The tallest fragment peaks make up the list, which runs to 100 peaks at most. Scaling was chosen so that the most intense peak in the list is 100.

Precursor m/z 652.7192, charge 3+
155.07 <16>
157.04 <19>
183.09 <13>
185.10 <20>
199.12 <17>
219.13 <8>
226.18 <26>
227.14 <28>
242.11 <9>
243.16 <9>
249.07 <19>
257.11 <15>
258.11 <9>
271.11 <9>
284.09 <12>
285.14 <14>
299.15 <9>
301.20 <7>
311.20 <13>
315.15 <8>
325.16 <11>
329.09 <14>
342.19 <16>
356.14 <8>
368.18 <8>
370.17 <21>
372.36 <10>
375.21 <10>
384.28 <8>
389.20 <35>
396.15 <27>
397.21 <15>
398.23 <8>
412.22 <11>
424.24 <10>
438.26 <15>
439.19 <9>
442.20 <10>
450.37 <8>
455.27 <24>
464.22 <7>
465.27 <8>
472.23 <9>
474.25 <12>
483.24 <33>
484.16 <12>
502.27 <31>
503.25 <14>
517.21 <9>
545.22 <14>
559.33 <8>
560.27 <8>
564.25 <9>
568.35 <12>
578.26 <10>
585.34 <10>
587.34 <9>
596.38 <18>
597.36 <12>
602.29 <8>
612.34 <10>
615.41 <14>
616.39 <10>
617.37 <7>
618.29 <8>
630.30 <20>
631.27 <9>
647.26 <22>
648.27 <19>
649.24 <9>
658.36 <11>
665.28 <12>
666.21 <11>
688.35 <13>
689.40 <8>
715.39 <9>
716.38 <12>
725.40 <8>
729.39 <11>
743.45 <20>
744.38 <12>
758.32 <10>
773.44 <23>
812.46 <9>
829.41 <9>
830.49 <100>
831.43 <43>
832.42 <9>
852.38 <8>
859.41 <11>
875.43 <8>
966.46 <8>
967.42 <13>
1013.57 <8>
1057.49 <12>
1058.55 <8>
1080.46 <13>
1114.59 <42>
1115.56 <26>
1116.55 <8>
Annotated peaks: 155.07: y1 +K[+8.0142] | 226.18: y2 +A | 389.20: y3 +Y | 502.27: y4 +L | 615.41: y5 +I | 716.38: y6 +T | 773.44: y7 +G | 830.49: y8 +G | 1057.49: y11 +GGI | 1114.59: y12 +G | 185.10: b2 +IA | 242.11: b3 +G | 370.17: b5 +AG | 483.24: b6 +L | 596.38: b7 +L | 743.45: b8 +F | 450.37: b10++ +VG | 1013.57: b12 +GG | 812.46: y8-H2O | 465.27: b6-H2O | 725.40: b8-H2O | 285.14: a4 | 342.19: a5 | 455.27: a6 | 568.35: a7 | 715.39: a8 | 484.16: b6 iso1 | 744.38: b8 iso1 | 831.43: y8 iso1 | 1058.55: y11 iso1 | 1115.56: y12 iso1
Proposed sequence: IAGAGLLFVGGGIGGTILYAK[+8.0142]
Estimated probability: 99%
Modifications: a heavy SILAC label on K21 | Formula: C86[13C]6H150N20[15N]2O24 | Calculated monoisotopic mass: 1955.1335 Da | Mass error: +1.1 ppm | Matched intensity: 45% | Bonds covered: 17 of 20 | From protein: MICOS complex subunit MIC60 (IMMT, Q16891) | Taxon: Homo sapiens | Measured neutral mass: 1955.136 Da

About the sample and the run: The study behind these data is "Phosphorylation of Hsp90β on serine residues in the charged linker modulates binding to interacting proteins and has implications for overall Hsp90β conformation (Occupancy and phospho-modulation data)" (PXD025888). Sample from Homo sapiens. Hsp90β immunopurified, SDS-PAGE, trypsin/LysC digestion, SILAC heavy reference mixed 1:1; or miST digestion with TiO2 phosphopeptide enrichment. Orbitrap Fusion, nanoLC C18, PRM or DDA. These spectra were measured on Orbitrap Fusion. Fragment masses are of low resolution, good to about 0.5 m/z.